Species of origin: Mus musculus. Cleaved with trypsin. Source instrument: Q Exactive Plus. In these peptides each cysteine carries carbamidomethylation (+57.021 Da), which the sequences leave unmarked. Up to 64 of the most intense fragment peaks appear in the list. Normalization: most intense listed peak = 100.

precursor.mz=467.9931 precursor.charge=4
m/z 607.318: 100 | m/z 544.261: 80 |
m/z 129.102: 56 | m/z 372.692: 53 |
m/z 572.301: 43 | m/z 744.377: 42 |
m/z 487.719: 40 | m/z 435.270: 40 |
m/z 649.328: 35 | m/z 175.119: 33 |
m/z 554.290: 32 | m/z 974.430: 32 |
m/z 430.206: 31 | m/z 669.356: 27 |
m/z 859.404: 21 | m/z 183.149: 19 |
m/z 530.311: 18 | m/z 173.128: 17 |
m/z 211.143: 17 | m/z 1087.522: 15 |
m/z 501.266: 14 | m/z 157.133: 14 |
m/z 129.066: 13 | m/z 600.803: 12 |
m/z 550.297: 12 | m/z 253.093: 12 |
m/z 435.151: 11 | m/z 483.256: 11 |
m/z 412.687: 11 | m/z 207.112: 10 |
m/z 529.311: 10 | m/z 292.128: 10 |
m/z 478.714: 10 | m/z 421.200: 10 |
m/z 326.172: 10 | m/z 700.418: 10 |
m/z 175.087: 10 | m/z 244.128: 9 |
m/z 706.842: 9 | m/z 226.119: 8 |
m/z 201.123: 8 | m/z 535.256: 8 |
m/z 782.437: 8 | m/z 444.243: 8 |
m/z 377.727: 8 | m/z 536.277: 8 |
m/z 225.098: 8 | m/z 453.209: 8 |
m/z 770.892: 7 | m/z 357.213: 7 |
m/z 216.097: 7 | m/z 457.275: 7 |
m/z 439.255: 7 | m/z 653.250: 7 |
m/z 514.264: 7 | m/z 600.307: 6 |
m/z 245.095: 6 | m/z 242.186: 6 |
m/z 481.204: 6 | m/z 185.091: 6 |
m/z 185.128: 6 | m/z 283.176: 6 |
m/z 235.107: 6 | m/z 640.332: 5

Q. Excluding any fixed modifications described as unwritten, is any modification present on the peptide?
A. No, none.

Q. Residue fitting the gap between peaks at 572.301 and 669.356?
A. The gap equals 97.055 and corresponds to proline (P), which has a residue mass of 97.053.

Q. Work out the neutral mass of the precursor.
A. 1867.943 Da, obtained as 4 × (m/z − 1.00728).

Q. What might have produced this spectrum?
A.
  AGSLKDPLLDDHGDFIR (prob. 0.99)

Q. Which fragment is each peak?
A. 129.066 [b2] | 173.128 [int. SL-CO] | 175.119 [y1] | 183.149 [int. PL-CO] | 201.123 [int. SL] | 211.143 [int. PL] | 216.097 [b3] | 225.098 [int. DH-CO] | 242.186 [int. LK] | 244.128 [int. KD] | 253.093 [int. DH] | 326.172 [b7-H2O++] | 357.213 [int. LKD] | 372.692 [y6++] | 421.200 [y7-H2O++] | 430.206 [y7++] | 435.270 [y3] | 439.255 [b9-H2O++] | 444.243 [int. SLKD] | 457.275 [b5] | 478.714 [y8-H2O++] | 481.204 [int. LDDH] | 487.719 [y8++] | 514.264 [y13+++] | 535.256 [y9-H2O++] | 544.261 [y9++] | 550.297 [y4] | 554.290 [b6-H2O] | 572.301 [b6] | 600.803 [y10++] | 607.318 [y5] | 649.328 [y11++] | 669.356 [b7] | 706.842 [y12++] | 744.377 [y6] | 770.892 [y13++] | 782.437 [b8] | 859.404 [y7] | 974.430 [y8] | 1087.522 [y9]

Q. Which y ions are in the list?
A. y1, y3, y4, y5, y6, y7, y8, y9, y10, y11, y12 and y13.